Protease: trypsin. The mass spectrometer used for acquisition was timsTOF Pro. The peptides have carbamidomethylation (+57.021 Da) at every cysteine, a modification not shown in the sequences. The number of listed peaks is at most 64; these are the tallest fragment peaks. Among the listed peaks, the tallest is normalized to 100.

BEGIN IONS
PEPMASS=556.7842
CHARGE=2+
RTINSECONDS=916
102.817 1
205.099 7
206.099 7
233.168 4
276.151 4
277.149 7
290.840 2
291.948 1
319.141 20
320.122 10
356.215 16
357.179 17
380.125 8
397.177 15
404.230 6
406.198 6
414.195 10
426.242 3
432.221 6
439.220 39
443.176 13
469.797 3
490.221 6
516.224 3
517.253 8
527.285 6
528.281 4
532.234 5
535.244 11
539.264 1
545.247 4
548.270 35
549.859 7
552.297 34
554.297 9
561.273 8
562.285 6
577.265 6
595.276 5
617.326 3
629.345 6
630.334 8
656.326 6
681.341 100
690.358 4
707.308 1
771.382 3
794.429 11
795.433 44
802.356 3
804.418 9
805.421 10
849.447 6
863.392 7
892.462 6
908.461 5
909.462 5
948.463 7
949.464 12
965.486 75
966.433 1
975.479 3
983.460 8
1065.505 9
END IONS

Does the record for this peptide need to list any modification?
No, none.

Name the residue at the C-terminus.
Lysine, K.

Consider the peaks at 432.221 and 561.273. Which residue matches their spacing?
Gap: 129.052 | Match: glutamate (E) | Residue mass: 129.043

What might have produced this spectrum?
FGNIEIYEK [secure, 99%]

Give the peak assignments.
205.099: b2; 276.151: y2; 319.141: b3; 356.215: internal IEI; 406.198: internal EIY; 414.195: internal GNIE; 432.221: b4; 439.220: y3; 548.270: p-NH3²⁺; 552.297: y4; 561.273: b5; 656.326: b6-H2O; 681.341: y5; 794.429: y6; 908.461: y7; 909.462: y7 M+1; 948.463: b8-H2O; 965.486: y8; 966.433: b8

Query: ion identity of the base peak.
mz=681.341; ion=y5; description=the last 5 residues (EIYEK), charge 1+

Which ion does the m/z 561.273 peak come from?
The peak at m/z 561.273 belongs to b5, i.e. the first 5 residues (FGNIE), charge 1+.

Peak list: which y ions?
y2, y3, y4, y5, y6, y7 and y8.